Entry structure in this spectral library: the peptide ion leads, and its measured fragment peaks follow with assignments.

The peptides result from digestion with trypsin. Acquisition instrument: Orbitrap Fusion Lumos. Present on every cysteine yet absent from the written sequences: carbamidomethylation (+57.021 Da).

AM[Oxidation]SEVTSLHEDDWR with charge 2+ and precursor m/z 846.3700
110.071	4	H immonium
118.340	1	?
127.086	3	?
138.055	36	?
138.066	3	?
141.113	1	?
155.081	4	b2-CH4SO+
158.091	2	y1-NH3+
175.118	10	y1+
185.453	2	?
189.068	2	?
201.123	2	int. VT
202.052	7	?
204.207	2	?
217.082	9	int. SE
219.079	15	b2+
224.104	2	?
235.072	2	int. M[Oxidation]S
242.113	5	b3-CH4SO+
260.197	2	?
282.107	2	?
288.102	4	b3-H2O+
288.157	2	int. VTS
306.111	5	b3+
316.148	4	int. SEV
353.144	4	?
361.197	100	y2+
364.121	3	?
371.155	3	b4-CH4SO+
374.095	2	?
399.188	3	?
417.142	7	b4-H2O+
435.152	7	b4+
458.168	7	?
476.226	12	y3+
497.161	6	int. HEDD
529.235	3	y8++
535.234	2	?
568.649	2	?
587.247	2	?
591.254	10	y4+
618.243	3	?
633.335	3	?
720.292	15	y5+
728.817	3	y12-NH3++
798.335	4	?
814.867	5	?
827.231	3	?
829.393	2	?
857.353	35	y6+
923.376	2	?
970.436	10	y7+
971.423	4	?
972.439	3	b9+
1057.466	33	y8+
1114.465	4	?
1158.516	54	y9+
1257.591	20	y10+
1267.534	7	b12-CH4SO+
1386.617	3	y11+
1473.672	10	y12+
1474.642	10	?
Match probability: 0.99

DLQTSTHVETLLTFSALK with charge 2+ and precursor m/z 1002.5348
101.071	35	Q immonium
110.071	26	H immonium
120.080	33	F immonium
129.102	36	y1-H2O+
130.086	26	y1-NH3+
147.112	46	y1+
201.123	66	a2+
212.102	16	int. QT-H2O
215.138	13	int. TL
221.129	9	?
229.118	32	b2+
230.114	13	int. QT
237.135	11	int. HV
246.145	14	?
260.197	53	y2+
318.144	23	?
331.234	27	y3+
357.178	29	b3+
418.264	43	y4+
440.218	11	b4-H2O+
458.225	21	b4+
565.336	30	y5+
604.808	9	?
613.309	9	b11++
628.292	10	b6-H2O+
637.299	9	?
655.311	10	?
666.381	41	y6+
711.361	9	b13-H2O++
755.366	22	a7+
765.350	19	b7-H2O+
766.342	10	b7-NH3+
779.474	17	y7+
780.465	12	?
783.356	53	b7+
794.451	9	?
824.458	14	y15++
869.442	9	?
879.971	11	y16-NH3++
880.464	14	?
882.436	51	b8+
893.551	10	?
982.526	12	?
993.588	24	y9+
994.557	12	?
1011.477	39	b9+
1068.503	9	?
1094.514	46	b10-H2O+
1112.525	71	b10+
1122.644	49	y10+
1123.631	40	?
1207.588	53	b11-H2O+
1221.708	46	y11+
1225.589	28	b11+
1226.620	33	?
1338.695	26	b12+
1358.767	61	y12+
1421.702	17	?
1422.727	14	b13-NH3+
1439.732	26	b13+
1460.815	10	?
1547.839	10	?
1648.926	9	?
2004.060	100	parent+
Match probability: 0.99

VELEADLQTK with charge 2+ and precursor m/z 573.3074
101.071	7	Q immonium
102.055	8	E immonium
110.071	3	?
129.102	10	y1-H2O+
130.086	3	y1-NH3+
136.076	3	?
147.112	5	y1+
155.118	13	?
175.119	14	?
183.113	9	?
187.144	4	?
197.128	6	?
199.180	6	?
201.123	91	a2+
215.138	18	int. EL-CO
225.123	3	int. EL-H2O
229.118	94	b2+
230.148	3	y2-H2O+
242.149	6	int. LQ
243.133	14	int. EL
248.161	14	y2+
288.202	49	?
298.103	4	int. EAD-H2O
300.156	3	int. ADL
301.154	22	?
314.171	3	int. LEA
316.115	6	int. EAD
318.182	9	?
342.201	10	b3+
354.168	4	?
358.209	9	y3-H2O+
359.192	9	y3-NH3+
376.218	15	y3+
385.171	3	?
401.204	3	?
411.186	3	?
428.214	4	int. ADLQ
429.197	9	int. LEAD
433.209	5	?
489.304	28	y4+
492.263	10	?
529.256	3	?
540.234	4	?
542.280	3	b5+
548.234	17	?
557.255	6	?
564.295	3	parent-H2O++
599.351	41	?
604.327	20	y5+
670.341	3	?
675.365	68	y6+
696.319	4	?
714.368	8	?
786.397	17	y7-H2O+
804.407	65	y7+
829.405	24	?
859.385	10	?
899.482	3	y8-H2O+
901.424	3	?
917.492	100	y8+
1028.523	11	y9-H2O+
1031.533	5	?
1046.537	23	y9+
1144.615	78	?
Match probability: 0.99